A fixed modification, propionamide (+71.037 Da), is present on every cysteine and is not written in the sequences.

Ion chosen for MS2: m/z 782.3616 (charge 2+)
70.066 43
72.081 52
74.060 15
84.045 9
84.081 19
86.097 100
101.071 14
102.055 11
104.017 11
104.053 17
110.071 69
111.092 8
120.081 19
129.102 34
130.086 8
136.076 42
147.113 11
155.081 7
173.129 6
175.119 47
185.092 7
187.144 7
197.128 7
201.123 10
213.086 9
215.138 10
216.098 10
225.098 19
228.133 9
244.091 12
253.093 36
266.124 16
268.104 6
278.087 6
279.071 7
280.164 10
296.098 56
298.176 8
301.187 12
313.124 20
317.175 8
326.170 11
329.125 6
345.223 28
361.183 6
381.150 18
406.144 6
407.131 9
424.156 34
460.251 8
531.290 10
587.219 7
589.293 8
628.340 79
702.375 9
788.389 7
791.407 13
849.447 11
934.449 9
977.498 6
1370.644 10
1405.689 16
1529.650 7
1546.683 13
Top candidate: (+43.01)-DHQYQFLEDAVR (prob. 50%); alternatively none of these (prob. 50%)
Identified fragments:
* 72.081 = V immonium
* 84.045 = E-H2O immonium
* 86.097 = L/I immonium
* 101.071 = Q immonium
* 102.055 = E immonium
* 110.071 = H immonium
* 120.081 = F immonium
* 136.076 = Y immonium
* 175.119 = y1
* 266.124 = HQ internal
* 268.104 = a2
* 278.087 = b2-H2O
* 296.098 = b2
* 345.223 = y3
* 406.144 = b3-H2O
* 407.131 = b3-NH3
* 424.156 = b3
* 460.251 = y4
* 587.219 = b4
* 589.293 = y5
* 702.375 = y6
* 849.447 = y7
* 977.498 = y8
* 1405.689 = y11

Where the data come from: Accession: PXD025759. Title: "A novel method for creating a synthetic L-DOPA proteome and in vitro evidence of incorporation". Sample origin: Homo sapiens. Recorded for this sample: strain: SH-SY5Y; material: cell lysate tryptic digest (pooled, untreated cells); treatment: none (unconverted control digest); dose: none. The peptides result from digestion with trypsin. The spectra were recorded on Q Exactive.